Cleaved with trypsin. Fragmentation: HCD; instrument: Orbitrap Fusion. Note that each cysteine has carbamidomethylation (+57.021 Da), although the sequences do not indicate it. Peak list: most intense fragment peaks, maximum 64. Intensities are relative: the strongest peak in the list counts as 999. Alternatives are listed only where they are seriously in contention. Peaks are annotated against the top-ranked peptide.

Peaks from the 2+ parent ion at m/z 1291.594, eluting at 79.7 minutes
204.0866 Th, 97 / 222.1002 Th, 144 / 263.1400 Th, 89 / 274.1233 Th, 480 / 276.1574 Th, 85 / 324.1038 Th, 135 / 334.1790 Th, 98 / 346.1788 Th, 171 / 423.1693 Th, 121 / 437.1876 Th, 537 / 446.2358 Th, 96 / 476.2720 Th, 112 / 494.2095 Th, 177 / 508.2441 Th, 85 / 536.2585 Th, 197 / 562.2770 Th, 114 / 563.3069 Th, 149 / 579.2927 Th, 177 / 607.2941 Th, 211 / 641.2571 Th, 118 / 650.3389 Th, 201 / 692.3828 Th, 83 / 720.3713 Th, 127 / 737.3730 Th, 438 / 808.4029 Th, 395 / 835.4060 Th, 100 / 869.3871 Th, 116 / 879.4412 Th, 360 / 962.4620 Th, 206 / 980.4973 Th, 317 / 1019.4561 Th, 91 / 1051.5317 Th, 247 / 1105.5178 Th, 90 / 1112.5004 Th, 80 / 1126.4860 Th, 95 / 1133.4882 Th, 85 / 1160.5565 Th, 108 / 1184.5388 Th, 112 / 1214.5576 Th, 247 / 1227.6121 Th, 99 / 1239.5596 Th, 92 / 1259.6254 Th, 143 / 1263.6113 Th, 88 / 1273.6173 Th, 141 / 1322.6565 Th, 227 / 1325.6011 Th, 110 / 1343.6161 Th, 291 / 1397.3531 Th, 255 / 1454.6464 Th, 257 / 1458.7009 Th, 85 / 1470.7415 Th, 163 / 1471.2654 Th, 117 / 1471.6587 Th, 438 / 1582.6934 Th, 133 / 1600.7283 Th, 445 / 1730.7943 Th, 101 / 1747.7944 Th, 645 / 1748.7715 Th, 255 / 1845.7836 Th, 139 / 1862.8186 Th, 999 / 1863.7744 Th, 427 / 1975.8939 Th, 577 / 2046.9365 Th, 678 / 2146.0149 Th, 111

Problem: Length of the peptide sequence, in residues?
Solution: Residues: 23.

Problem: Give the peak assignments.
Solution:
276.1574 y2 +EK
476.2720 y4 +SL
563.3069 y5 +S
650.3389 y6 +S
737.3730 y7 +S
808.4029 y8 +A
879.4412 y9 +A
980.4973 y10 +T
1051.5317 y11 +A
1214.5576 y12 +M[Dioxidation]
1343.6161 y13 +E
1471.6587 y14 +Q
1600.7283 y15 +E
1747.7944 y16 +F
1862.8186 y17 +D
1975.8939 y18 +L
2046.9365 y19 +A
2146.0149 y20 +V
274.1233 b2 +LC
437.1876 b3 +Y
536.2585 b4 +V
607.2941 b5 +A
720.3713 b6 +L
835.4060 b7 +D
1239.5596 b10 +FEQ
1845.7836 b16
962.4620 y10-H2O
1325.6011 y13-H2O
1454.6464 y14-NH3
1582.6934 y15-H2O
692.3828 a6
263.1400 int. YV
324.1038 int. CY
334.1790 int. YVA
423.1693 int. CYV
494.2095 int. CYVA

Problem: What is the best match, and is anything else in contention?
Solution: LCYVALDFEQEM[Dioxidation]ATAASSSSLEK, 0.90

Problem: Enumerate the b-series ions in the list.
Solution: b2, b3, b4, b5, b6, b7, b10 and b16.

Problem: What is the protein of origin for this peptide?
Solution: Actin, cytoplasmic 2 (ACTG1, P63261), residues 216 to 238 (not unique: other genes encoding it, 2).

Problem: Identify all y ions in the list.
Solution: y2, y4, y5, y6, y7, y8, y9, y10, y11, y12, y13, y14, y15, y16, y17, y18, y19 and y20.

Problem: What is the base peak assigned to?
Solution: m/z 1862.8186 is identified as y17, representing the last 17 residues (DFEQEMATAASSSSLEK), charge 1+.